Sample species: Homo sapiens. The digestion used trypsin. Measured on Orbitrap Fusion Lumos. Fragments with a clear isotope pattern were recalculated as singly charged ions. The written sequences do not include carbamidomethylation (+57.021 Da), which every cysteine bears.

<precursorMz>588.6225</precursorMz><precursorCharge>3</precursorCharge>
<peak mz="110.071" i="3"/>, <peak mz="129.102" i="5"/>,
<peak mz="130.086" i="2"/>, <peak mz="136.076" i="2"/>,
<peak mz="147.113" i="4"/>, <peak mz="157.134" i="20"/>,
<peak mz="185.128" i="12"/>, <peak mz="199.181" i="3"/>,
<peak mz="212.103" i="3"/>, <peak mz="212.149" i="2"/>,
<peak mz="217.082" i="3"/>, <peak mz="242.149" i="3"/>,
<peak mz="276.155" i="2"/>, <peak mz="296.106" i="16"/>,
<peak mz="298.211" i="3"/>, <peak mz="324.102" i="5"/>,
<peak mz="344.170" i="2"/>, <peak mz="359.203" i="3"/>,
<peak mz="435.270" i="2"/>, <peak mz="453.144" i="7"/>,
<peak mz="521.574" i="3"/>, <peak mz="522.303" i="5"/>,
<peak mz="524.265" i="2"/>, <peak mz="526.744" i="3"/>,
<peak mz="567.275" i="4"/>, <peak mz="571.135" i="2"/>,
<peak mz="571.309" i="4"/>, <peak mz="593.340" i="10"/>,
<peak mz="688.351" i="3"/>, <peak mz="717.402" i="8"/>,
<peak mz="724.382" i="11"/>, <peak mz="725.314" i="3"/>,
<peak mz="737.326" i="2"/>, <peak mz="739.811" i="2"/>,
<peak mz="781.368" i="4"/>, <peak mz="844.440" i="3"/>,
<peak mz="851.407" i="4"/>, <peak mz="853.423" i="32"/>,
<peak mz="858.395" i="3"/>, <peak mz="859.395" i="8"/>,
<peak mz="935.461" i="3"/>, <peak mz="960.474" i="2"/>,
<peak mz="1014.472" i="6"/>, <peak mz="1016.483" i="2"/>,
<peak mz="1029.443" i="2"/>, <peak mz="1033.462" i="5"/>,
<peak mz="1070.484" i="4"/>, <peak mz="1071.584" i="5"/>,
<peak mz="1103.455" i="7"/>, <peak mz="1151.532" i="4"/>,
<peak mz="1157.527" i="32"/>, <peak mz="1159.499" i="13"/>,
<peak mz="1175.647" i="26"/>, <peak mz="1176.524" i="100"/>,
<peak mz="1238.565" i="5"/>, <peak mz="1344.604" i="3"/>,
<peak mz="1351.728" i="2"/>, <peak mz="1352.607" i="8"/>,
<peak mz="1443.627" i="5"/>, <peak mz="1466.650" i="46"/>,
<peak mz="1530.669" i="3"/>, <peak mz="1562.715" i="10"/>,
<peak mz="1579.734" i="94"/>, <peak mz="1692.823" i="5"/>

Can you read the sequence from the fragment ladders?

Precursor record: m/z 588.6225 | charge 3+ | neutral mass 1762.846 Da.

Reading the y ions from the C-terminus, with water plus a proton (19.018) as the start:
y? 212.149: +193.131 = an open gap
y? 688.351: +476.202 = an open gap
y? 851.407: +163.056 = Y
y? 1014.472: +163.065 = Y
y? 1151.532: +137.060 = H
y? 1238.565: +87.033 = S
y? 1352.607: +114.042 = N
y? 1466.650: +114.043 = N
y? 1579.734: +113.084 = L/I
y? 1692.823: +113.089 = L/I
Taking the last y ion from MH+ leaves 71.03 = A

b ladder (N-terminus first), start = proton (1.007):
b2 185.128: +184.121 = possibly A + L/I (order not shown)
b3 298.211: +113.083 = L/I

Reading, N- to C-terminus: ALLNNSHYY(476.202 Da)(193.131 Da) (unresolved stretches are given as masses). L stands for leucine or isoleucine, which have the same mass.

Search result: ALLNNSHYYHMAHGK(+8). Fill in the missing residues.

Gap 476.202 -> HMAH (476.195)
Gap 193.131 -> GK(+8) (193.131)
Calculated mass 1762.845 Da; observed 1762.846 Da.

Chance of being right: 99%
Fragment assignments:
1579.734 y(13)
1466.650 y(12)
157.134 a(2)
185.128 b(2)
1562.715 y(13)-17
1352.607 y(11)
1014.472 y(8)
1238.565 y(10)
1692.823 y(14)
1151.532 y(9)
781.368 y(13)-18(2+)
851.407 y(7)
725.314 y(12)-17(2+)
110.071 imm(H)
688.351 y(6)
298.211 b(3)
212.149 y(2)
136.076 imm(Y)